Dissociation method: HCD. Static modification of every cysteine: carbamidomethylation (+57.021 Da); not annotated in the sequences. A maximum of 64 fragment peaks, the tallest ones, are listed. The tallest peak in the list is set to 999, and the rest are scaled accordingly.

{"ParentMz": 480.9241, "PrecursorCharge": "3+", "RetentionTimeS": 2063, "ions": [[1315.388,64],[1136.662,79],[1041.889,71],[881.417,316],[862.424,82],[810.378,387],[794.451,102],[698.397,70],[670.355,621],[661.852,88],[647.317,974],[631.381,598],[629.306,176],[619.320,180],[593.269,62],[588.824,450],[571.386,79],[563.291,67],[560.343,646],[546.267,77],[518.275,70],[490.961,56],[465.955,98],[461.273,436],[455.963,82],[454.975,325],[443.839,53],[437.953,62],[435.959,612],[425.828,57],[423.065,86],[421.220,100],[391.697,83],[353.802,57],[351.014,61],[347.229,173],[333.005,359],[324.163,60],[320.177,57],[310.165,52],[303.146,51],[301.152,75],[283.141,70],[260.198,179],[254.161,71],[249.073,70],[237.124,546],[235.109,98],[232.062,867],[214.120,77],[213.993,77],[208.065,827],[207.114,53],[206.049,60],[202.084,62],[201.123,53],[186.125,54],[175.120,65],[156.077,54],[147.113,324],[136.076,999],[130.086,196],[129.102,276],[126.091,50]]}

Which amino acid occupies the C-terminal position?
Lysine, symbol K.

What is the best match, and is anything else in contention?
TYRPEYAVNSIK (99%)

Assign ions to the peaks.
129.102 is y1-H2O, 130.086 is y1-NH3, 136.076 is immonium Y, 147.113 is y1, 186.125 is internal VN-CO, 201.123 is internal SI, 202.084 is internal NS, 207.114 is internal YA-CO, 214.120 is internal VN, 235.109 is internal YA, 237.124 is a2, 254.161 is internal RP, 260.198 is y2, 283.141 is internal VNS-H2O, 301.152 is internal VNS, 324.163 is b5(2+), 347.229 is y3, 421.220 is b3, 461.273 is y4, 518.275 is b4, 546.267 is internal YRPE, 560.343 is y5, 588.824 is y10(2+), 619.320 is a5, 629.306 is b5-H2O, 631.381 is y6, 647.317 is b5, 670.355 is y11(2+), 794.451 is y7, 810.378 is b6, 881.417 is b7

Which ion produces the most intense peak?
The peak at m/z 136.076 is immonium Y: the immonium ion of tyrosine.

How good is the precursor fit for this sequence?
Error +6.6 ppm vs. calculated m/z 480.9209.

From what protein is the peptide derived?
Neprilysin (MME, P08473), residues 697 to 708.